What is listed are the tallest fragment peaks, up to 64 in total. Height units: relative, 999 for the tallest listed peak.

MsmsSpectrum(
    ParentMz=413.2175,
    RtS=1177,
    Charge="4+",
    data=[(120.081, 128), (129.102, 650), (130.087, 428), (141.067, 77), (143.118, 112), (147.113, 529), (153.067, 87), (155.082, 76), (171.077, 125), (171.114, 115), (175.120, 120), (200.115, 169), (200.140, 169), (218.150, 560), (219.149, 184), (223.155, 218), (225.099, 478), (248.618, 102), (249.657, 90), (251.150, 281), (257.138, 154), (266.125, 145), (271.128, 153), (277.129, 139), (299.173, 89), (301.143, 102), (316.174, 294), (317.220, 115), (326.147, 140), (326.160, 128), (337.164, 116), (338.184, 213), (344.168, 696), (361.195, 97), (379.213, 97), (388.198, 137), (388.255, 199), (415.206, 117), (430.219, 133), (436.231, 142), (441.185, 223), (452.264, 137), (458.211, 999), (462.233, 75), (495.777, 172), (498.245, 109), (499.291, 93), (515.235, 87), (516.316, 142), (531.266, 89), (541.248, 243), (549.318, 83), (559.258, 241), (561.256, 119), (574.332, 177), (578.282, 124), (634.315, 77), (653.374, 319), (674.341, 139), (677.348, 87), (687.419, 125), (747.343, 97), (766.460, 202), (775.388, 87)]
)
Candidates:
* (carb)-RGSNTTSHLHQAVAK (prob. 99%)
Modified residues: carbamylation on the N-terminus
Formula: C67H112N26O23
Matched intensity: 77%
Bonds covered: 14 of 14
Protein match: Cytochrome b-c1 complex subunit 2, mitochondrial (UQCRC2, P22695)
Protein's organism: Homo sapiens
Order not shown by the fragments: none
Peaks accounted for: 147.113 is y1, 218.150 is y2, 317.220 is y3, 388.255 is y4, 516.316 is y5, 653.374 is y6, 766.460 is y7, 452.264 is y8^2, 495.777 is y9^2, 436.231 is y12^3, 200.115 is b1, 257.138 is b2, 344.168 is b3, 458.211 is b4, 559.258 is b5, 747.343 is b7, 129.102 is y1-H2O, 130.087 is y1-NH3, 200.140 is y2-H2O, 499.291 is y5-NH3, 326.160 is b3-H2O, 441.185 is b4-NH3, 541.248 is b5-H2O, 271.128 is b5-H2O^2, 316.174 is a3, 430.219 is a4, 531.266 is a5, 143.118 is internal AV-CO, 171.114 is internal AV, 223.155 is internal HL-CO, 225.099 is internal SH, 251.150 is internal HL, 266.125 is internal HQ, 299.173 is internal QAV, 326.147 is internal TSH, 337.164 is internal HQA, 338.184 is internal SHL, 379.213 is internal LHQ

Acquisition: Sample origin: Homo sapiens. The sample: clinical group: histologically normal; time: fetal; material: heart; extract: basic reversed-phase peptide fractionation; method: basic reversed-phase fractionation, LTQ Orbitrap Elite; fraction: 11. The protease here was trypsin. Spectra were acquired by HCD fragmentation.